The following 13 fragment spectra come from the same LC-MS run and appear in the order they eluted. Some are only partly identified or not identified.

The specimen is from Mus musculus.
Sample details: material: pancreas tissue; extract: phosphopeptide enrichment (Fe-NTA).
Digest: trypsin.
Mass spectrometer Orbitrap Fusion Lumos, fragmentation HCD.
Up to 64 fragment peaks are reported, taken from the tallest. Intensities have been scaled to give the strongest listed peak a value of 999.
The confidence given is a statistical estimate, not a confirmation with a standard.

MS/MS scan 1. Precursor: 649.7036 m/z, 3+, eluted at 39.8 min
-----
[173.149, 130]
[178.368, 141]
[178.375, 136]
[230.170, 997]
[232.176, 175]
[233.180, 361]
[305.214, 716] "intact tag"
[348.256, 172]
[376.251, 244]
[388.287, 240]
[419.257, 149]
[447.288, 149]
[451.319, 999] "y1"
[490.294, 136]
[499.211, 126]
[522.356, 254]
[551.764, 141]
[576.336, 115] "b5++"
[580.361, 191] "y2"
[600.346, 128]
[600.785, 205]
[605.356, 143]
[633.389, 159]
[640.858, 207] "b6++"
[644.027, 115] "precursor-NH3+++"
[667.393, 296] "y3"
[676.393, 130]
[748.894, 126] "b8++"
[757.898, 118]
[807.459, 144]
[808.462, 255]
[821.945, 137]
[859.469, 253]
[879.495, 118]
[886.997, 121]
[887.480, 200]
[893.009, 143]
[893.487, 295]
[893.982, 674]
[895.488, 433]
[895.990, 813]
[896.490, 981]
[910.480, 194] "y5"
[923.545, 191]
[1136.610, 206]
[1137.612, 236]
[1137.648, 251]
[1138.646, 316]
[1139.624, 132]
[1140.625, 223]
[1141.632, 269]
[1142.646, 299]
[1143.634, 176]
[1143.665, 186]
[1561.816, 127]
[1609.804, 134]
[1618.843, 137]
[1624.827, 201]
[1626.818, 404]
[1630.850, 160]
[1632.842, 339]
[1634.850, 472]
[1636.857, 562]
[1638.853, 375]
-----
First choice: [+304.2071]-GK[+304.2071]NENESEK[+304.2071]
Probability correct: 90%
Other possibilities: none in contention
Elemental formula: C64[13C]21H142N16[15N]6O28
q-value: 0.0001
Precursor neutral mass: 1946.089 Da

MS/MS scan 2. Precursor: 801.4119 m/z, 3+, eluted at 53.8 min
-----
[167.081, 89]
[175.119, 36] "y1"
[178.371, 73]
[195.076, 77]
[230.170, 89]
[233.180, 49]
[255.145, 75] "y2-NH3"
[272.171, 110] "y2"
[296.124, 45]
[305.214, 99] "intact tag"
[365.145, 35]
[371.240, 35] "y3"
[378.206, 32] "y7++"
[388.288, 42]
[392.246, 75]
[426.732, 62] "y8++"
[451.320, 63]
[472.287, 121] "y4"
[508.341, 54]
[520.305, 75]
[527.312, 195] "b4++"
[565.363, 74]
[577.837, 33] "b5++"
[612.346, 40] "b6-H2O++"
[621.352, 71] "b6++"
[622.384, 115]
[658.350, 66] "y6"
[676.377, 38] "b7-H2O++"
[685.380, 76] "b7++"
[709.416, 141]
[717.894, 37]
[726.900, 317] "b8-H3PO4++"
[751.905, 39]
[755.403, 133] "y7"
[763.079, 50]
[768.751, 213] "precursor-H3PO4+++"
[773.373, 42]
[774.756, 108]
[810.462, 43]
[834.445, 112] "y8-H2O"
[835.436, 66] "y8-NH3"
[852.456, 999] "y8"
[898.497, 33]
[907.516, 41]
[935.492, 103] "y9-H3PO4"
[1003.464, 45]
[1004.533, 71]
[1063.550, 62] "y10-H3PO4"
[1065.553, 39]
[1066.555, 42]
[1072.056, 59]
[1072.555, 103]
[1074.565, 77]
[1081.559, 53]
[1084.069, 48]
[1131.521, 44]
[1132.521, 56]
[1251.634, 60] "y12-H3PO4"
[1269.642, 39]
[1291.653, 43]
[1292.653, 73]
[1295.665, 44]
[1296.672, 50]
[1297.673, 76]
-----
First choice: [+304.2071]-K[+304.2071]SNDTSQT[+79.9663]PPGETVPR
Probability correct: 85%
Other possibilities: [+304.2071]-K[+304.2071]SNDTS[+79.9663]QTPPGETVPR (confidence 10%)
Elemental formula: C86[13C]14H167N24[15N]4O37P
Source protein: Calpastatin (Cast, P51125)
Precursor neutral mass: 2401.214 Da

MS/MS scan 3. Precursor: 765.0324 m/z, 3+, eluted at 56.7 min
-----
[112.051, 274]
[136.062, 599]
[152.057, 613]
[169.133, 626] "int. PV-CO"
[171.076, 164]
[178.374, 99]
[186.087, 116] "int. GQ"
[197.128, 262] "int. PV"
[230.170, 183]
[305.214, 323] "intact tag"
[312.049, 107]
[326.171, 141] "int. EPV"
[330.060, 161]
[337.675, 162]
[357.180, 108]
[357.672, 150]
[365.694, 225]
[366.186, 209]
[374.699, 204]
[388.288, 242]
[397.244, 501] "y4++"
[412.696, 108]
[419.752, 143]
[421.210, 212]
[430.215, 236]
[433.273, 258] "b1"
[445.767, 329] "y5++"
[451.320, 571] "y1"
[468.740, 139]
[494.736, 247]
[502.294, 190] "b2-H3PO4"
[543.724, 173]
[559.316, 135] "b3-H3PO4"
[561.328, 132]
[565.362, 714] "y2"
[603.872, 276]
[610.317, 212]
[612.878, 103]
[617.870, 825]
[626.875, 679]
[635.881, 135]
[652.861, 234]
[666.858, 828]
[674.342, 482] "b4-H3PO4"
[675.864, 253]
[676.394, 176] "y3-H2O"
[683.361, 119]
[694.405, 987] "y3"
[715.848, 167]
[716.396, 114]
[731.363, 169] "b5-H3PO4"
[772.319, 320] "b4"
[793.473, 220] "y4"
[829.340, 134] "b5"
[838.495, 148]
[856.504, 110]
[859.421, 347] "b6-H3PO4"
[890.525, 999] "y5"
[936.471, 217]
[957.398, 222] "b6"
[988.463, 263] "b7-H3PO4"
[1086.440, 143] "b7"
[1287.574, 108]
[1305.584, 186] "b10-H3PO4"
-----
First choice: [+304.2071]-QS[+79.9663]GDGQESTEPVENK[+304.2071]
Probability correct: 99%
Other possibilities: none in contention
Elemental formula: C79[13C]14H152N21[15N]4O39P
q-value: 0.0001
Source protein: Protein CASC3 (Casc3, Q8K3W3)
Precursor neutral mass: 2292.075 Da

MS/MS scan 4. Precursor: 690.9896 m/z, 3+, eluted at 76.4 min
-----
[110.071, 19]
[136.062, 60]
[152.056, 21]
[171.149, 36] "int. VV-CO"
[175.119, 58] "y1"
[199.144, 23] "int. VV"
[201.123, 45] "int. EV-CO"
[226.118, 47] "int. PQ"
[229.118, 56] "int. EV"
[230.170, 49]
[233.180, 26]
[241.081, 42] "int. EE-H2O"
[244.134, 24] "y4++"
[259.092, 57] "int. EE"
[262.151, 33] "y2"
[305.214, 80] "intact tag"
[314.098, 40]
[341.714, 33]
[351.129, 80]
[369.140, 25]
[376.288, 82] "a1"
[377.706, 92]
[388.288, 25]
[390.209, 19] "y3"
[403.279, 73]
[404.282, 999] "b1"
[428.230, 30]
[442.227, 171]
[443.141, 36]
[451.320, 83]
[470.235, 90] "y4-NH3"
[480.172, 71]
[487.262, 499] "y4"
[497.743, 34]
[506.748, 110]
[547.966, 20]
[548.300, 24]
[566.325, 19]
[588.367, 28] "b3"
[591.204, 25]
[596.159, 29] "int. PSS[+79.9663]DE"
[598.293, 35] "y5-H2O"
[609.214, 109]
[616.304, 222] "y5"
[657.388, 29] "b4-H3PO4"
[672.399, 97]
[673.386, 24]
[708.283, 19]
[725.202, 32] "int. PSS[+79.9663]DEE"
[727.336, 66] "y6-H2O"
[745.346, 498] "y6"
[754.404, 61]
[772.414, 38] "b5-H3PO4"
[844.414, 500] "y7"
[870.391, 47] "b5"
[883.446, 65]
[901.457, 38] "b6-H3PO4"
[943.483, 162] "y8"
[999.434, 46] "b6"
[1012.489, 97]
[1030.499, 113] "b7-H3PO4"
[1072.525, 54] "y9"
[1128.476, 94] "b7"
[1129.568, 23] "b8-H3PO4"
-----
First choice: [+304.2071]-VPSS[+79.9663]DEEVVEEPQSR
Probability correct: 95%
Other possibilities: none in contention
Elemental formula: C77[13C]7H137N20[15N]2O36P
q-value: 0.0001
Source protein: 182 kDa tankyrase-1-binding protein (Tnks1bp1, P58871)
Precursor neutral mass: 2069.947 Da

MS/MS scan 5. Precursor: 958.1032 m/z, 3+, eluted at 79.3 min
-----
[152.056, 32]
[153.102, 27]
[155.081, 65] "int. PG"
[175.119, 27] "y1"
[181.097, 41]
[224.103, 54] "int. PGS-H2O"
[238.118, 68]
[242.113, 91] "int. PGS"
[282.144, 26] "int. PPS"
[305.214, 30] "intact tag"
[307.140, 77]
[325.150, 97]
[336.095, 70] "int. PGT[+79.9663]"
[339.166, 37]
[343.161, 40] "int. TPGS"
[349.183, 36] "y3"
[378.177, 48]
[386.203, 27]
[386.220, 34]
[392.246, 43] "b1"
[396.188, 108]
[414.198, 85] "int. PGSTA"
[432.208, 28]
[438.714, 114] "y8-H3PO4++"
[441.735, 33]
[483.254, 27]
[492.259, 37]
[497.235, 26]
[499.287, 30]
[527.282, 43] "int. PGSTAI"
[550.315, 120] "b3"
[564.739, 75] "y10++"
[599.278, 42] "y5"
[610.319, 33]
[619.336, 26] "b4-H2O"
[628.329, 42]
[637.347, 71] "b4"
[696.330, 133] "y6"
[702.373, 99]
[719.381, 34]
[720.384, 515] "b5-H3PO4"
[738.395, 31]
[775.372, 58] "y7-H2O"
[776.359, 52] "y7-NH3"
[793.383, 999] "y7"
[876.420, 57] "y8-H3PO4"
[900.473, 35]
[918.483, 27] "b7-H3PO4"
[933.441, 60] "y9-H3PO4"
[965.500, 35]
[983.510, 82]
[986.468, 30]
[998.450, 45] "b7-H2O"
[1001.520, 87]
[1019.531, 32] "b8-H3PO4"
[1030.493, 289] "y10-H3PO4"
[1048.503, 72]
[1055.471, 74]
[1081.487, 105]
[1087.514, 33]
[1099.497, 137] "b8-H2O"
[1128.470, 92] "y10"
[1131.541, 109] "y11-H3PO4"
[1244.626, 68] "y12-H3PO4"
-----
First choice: [+304.2071]-SGTST[+79.9663]PTTPGSTAITPGT[+79.9663]PPSYSSR
Probability correct: 65%
Other possibilities: [+304.2071]-SGTSTPT[+79.9663]TPGSTAITPGT[+79.9663]PPSYSSR (confidence 15%); [+304.2071]-SGTSTPTT[+79.9663]PGSTAITPGT[+79.9663]PPSYSSR (confidence 15%)
Source protein: Microtubule-associated protein 2 (Map2, P20357)
Precursor neutral mass: 2871.288 Da

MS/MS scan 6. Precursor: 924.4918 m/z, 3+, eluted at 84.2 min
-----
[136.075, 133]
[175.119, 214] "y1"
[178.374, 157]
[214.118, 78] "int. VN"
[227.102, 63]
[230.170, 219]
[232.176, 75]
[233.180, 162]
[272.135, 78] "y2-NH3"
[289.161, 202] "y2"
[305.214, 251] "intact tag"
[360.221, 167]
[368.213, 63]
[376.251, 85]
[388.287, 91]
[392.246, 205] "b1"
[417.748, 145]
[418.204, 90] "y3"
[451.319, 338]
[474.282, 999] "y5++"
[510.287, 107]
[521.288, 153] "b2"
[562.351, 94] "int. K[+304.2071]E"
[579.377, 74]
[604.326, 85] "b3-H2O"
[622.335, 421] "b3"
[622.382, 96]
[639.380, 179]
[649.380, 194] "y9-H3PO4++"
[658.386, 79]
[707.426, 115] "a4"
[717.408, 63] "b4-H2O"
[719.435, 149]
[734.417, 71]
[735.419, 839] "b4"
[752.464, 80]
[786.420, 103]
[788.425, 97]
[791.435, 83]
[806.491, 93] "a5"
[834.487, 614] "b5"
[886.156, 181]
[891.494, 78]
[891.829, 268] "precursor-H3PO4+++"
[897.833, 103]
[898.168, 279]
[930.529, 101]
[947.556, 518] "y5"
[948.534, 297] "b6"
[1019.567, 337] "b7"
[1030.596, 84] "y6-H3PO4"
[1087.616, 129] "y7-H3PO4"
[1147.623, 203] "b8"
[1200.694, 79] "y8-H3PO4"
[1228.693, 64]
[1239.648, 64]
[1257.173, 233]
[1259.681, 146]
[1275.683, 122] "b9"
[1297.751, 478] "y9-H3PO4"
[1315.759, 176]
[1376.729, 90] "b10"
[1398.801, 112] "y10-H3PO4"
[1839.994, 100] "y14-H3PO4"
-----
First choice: [+304.2071]-SETLVNAQQTPLGT[+79.9663]PK[+304.2071]ENR
Probability correct: 99%
Other possibilities: none in contention
Elemental formula: C103[13C]14H198N29[15N]4O41P
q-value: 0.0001
Source protein: Paralemmin-1 (Palm, Q9Z0P4)
Precursor neutral mass: 2770.454 Da

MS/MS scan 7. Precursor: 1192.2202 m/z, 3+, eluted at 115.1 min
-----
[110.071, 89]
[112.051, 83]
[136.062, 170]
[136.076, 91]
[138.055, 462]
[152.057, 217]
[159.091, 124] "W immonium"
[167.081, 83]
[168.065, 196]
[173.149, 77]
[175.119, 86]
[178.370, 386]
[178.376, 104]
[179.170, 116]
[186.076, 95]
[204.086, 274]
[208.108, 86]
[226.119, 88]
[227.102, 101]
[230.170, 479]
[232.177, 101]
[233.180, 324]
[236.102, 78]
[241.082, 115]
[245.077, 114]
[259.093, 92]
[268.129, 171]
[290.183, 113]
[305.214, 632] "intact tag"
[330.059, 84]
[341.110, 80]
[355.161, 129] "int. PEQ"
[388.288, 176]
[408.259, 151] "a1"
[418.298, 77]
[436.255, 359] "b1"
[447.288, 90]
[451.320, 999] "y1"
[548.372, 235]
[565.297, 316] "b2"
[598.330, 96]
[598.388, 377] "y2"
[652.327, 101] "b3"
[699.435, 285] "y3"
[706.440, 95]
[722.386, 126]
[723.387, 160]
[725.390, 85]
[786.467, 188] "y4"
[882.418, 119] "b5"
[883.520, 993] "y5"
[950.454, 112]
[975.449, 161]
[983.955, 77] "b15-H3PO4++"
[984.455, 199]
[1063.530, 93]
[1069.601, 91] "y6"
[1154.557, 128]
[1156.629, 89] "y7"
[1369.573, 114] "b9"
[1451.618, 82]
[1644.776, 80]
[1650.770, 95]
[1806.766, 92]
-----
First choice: [+304.2071]-MESTEENEDRLATSS[+79.9663]PEQSWPSTFK[+304.2071]
Probability correct: 65%
Other possibilities: [+304.2071]-MESTEENEDRLATS[+79.9663]SPEQSWPSTFK[+304.2071] (confidence 20%); [+304.2071]-MESTEENEDRLAT[+79.9663]SSPEQSWPSTFK[+304.2071] (confidence 10%)
Source protein: Protein PML (Pml, Q60953)
Precursor neutral mass: 3573.639 Da

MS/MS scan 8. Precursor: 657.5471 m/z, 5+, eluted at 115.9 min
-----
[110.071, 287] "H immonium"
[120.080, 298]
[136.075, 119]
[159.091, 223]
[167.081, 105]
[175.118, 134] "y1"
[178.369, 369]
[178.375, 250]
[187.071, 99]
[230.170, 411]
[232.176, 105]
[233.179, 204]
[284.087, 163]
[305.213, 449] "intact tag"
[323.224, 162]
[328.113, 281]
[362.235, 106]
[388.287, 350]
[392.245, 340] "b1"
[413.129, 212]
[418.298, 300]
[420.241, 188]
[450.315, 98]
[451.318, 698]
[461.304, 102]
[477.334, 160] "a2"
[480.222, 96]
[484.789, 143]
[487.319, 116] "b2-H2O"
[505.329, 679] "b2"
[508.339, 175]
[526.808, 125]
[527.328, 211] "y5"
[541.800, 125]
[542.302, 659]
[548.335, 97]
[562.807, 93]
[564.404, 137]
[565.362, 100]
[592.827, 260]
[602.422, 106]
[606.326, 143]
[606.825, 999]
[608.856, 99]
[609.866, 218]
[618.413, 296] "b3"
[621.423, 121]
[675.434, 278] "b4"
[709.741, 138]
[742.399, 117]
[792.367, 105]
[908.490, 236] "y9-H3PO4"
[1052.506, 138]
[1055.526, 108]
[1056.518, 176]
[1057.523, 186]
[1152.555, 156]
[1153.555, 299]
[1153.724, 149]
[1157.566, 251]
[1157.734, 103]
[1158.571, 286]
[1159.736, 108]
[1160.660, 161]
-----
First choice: [+304.2071]-SLLGES[+79.9663]APALHLNK[+304.2071]GTPSQS[+79.9663]PVVGR
Probability correct: 55%
Other possibilities: [+304.2071]-SLLGESAPALHLNK[+304.2071]GT[+79.9663]PSQS[+79.9663]PVVGR (confidence 20%); [+304.2071]-SLLGES[+79.9663]APALHLNK[+304.2071]GTPS[+79.9663]QSPVVGR (confidence 10%); none of these (confidence 15%)
Precursor neutral mass: 3282.699 Da

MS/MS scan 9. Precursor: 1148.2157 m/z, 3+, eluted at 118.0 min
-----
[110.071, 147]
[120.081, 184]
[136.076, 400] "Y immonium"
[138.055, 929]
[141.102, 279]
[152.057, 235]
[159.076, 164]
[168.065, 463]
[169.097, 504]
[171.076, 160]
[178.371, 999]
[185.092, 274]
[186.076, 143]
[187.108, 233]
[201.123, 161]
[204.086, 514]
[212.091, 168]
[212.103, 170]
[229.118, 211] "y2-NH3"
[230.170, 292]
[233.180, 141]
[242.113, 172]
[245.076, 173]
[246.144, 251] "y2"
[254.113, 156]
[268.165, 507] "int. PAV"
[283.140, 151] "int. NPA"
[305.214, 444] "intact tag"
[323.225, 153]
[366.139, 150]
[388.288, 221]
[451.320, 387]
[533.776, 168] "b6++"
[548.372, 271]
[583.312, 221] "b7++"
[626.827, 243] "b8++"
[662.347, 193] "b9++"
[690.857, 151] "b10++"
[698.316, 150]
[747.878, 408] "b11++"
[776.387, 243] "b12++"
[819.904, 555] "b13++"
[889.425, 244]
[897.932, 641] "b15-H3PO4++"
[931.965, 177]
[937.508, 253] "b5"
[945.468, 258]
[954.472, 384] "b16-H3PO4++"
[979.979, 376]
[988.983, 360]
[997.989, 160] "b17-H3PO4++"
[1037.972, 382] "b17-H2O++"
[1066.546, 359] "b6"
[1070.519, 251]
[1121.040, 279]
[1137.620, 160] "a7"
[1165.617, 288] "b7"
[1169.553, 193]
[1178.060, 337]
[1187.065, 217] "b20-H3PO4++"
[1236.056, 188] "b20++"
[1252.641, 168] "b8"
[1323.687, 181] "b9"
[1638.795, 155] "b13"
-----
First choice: [+304.2071]-RSPYEEVSAGNGSSS[+79.9663]LSYTNPAVVTTSANL
Probability correct: 60%
Other possibilities: [+304.2071]-RSPYEEVSAGNGSS[+79.9663]SLSYTNPAVVTTSANL (confidence 30%)
Source protein: Mucin-1 (Muc1, Q02496)
Precursor neutral mass: 3441.625 Da

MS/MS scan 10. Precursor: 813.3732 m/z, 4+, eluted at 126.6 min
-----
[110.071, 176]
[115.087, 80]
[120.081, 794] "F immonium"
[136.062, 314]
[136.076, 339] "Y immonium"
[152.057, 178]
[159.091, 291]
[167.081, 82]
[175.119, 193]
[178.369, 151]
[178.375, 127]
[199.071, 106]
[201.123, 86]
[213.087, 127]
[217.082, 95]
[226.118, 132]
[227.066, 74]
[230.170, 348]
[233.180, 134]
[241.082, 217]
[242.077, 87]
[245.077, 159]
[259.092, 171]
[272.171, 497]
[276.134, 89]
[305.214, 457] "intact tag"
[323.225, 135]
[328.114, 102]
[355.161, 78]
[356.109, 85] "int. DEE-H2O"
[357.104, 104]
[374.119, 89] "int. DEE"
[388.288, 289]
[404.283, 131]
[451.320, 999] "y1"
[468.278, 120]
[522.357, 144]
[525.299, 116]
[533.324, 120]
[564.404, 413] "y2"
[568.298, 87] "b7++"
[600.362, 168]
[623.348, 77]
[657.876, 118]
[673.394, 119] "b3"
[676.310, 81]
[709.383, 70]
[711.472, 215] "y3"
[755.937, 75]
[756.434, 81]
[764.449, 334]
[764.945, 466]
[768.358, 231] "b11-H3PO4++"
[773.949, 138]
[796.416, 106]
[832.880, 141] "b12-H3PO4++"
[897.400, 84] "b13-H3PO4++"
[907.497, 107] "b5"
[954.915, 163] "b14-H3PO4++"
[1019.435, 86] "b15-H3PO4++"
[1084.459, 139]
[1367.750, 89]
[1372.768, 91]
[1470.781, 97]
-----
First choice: [+304.2071]-RPDYAPMESS[+79.9663]DEEDEEFQFIK[+304.2071]
Probability correct: 50%
Other possibilities: [+304.2071]-RPDYAPMES[+79.9663]SDEEDEEFQFIK[+304.2071] (confidence 45%)
Source protein: Microfibrillar-associated protein 1A (Mfap1a, C0HKD8)
Precursor neutral mass: 3249.464 Da

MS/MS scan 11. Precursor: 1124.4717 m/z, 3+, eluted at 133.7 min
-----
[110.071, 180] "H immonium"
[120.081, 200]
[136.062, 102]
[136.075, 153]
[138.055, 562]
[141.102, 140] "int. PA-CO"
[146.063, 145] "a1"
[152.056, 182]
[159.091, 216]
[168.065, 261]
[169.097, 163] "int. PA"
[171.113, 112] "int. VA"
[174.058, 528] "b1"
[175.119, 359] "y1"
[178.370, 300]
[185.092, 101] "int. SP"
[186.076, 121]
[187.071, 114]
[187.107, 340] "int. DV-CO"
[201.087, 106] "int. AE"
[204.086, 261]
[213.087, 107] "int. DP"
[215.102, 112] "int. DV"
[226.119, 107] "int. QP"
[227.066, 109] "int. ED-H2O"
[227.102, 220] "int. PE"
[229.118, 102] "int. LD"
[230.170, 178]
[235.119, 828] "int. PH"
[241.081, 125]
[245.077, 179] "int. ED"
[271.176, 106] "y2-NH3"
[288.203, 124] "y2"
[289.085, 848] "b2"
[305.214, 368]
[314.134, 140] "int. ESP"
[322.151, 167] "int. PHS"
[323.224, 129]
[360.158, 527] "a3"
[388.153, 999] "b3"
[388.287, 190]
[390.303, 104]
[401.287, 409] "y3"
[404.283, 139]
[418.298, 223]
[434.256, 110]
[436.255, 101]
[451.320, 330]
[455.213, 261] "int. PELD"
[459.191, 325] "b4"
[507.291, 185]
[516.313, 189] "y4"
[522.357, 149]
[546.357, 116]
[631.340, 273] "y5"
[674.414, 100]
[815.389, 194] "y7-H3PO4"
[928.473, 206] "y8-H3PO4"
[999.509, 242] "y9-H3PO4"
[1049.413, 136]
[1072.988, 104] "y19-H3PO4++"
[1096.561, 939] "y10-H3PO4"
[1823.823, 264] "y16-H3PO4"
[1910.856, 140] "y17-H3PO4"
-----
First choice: [+42.0106]-MDVAESPELDPHSPEDEEQPALS[+79.9663]DDDILR
Probability correct: 99%
Other possibilities: none in contention
Elemental formula: C137H212N35O60PS
Source protein: Zinc finger CCCH domain-containing protein 18 (Zc3h18, Q0P678)
Precursor neutral mass: 3370.393 Da

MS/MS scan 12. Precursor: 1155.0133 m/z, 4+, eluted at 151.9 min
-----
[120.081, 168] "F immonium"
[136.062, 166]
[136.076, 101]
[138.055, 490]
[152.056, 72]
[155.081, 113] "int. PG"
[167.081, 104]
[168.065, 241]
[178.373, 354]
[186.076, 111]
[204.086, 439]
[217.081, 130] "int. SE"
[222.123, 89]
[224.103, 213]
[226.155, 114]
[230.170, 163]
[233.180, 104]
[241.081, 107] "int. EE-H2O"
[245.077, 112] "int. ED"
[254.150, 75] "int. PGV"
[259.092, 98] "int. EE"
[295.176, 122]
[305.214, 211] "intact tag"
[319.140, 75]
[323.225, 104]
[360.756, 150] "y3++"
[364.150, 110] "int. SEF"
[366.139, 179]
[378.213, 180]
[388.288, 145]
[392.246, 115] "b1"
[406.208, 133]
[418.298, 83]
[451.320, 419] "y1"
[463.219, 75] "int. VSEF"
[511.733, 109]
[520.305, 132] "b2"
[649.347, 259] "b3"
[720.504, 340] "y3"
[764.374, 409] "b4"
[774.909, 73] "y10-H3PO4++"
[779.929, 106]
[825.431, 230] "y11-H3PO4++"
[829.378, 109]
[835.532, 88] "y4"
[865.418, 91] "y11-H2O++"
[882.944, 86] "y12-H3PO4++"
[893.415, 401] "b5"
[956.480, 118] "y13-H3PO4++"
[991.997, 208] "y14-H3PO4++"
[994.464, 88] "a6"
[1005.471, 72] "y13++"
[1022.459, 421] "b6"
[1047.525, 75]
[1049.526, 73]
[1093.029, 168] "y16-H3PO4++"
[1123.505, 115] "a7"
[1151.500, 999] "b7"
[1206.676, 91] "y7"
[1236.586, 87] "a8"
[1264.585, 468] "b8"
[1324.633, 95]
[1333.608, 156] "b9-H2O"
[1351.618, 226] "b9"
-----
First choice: [+304.2071]-SQEDEEEISTS[+79.9663]PGVSEFVSDAFDTC[+57.0215]S[+79.9663]LNQEDLRK[+304.2071]
Probability correct: 70%
Other possibilities: [+304.2071]-SQEDEEEISTSPGVS[+79.9663]EFVSDAFDTC[+57.0215]S[+79.9663]LNQEDLRK[+304.2071] (confidence 15%); [+304.2071]-SQEDEEEISTS[+79.9663]PGVSEFVSDAFDT[+79.9663]C[+57.0215]SLNQEDLRK[+304.2071] (confidence 5%)
Source protein: Synapse-associated protein 1 (Syap1, Q9D5V6)
Precursor neutral mass: 4616.024 Da

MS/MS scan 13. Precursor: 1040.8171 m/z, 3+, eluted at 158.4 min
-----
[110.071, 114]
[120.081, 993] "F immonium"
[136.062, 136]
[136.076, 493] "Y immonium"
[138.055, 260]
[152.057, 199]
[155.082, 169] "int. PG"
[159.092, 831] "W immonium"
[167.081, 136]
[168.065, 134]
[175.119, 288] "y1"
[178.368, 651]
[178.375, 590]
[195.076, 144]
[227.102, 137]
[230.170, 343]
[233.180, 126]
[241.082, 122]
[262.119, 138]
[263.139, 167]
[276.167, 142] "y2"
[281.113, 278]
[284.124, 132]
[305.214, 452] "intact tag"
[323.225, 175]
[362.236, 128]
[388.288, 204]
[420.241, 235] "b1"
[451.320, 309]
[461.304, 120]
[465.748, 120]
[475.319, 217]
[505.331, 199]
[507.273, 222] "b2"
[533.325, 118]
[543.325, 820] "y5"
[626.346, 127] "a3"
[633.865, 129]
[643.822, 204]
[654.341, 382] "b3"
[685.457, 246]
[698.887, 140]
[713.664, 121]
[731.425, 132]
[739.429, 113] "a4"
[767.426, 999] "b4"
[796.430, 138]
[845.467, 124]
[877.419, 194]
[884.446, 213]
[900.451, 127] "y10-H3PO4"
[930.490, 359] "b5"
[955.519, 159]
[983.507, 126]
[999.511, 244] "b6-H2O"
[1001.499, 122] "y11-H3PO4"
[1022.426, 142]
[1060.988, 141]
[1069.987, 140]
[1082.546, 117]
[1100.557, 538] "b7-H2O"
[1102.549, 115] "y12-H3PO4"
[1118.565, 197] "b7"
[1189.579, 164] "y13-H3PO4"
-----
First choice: [+304.2071]-DSFLYSTWLDDSVSTTSGGSS[+79.9663]PGLTR
Probability correct: 70%
Other possibilities: [+304.2071]-DSFLYSTWLDDSVSTTSGGS[+79.9663]SPGLTR (confidence 15%); [+304.2071]-DSFLYSTWLDDSVSTTS[+79.9663]GGSSPGLTR (confidence 15%)
Source protein: Rap1 GTPase-activating protein 1 (Rap1gap, A2ALS5)
Precursor neutral mass: 3119.429 Da